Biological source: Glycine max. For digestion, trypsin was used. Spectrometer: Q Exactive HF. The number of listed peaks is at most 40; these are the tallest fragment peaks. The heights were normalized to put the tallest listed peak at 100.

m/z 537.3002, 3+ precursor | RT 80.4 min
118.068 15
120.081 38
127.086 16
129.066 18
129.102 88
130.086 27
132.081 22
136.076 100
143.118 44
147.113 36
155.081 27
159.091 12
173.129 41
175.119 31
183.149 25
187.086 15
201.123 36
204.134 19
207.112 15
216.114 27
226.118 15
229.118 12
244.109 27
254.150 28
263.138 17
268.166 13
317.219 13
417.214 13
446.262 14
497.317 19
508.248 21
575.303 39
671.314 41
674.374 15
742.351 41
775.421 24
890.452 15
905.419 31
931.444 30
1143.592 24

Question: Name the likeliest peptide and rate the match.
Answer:
1) AGPLKPGVDTVEEAVK - near certain

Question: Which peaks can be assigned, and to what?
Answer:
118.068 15 none
120.081 38 none
127.086 16 none
129.066 18 b2
129.102 88 y1-H2O
130.086 27 y1-NH3
132.081 22 none
136.076 100 none
143.118 44 none
147.113 36 y1
155.081 27 none
159.091 12 none
173.129 41 none
175.119 31 none
183.149 25 none
187.086 15 none
201.123 36 none
204.134 19 none
207.112 15 none
216.114 27 none
226.118 15 b3
229.118 12 none
244.109 27 none
254.150 28 internal PGV
263.138 17 none
268.166 13 internal GPL
317.219 13 y3
417.214 13 none
446.262 14 y4
497.317 19 none
508.248 21 none
575.303 39 y5
671.314 41 none
674.374 15 y6
742.351 41 none
775.421 24 y7
890.452 15 y8
905.419 31 none
931.444 30 none
1143.592 24 y11

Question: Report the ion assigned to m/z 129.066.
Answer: The peak at m/z 129.066 is b2: the first 2 residues (AG), charge 1+.

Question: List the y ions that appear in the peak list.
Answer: y1, y3, y4, y5, y6, y7, y8 and y11.

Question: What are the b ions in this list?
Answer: b2 and b3.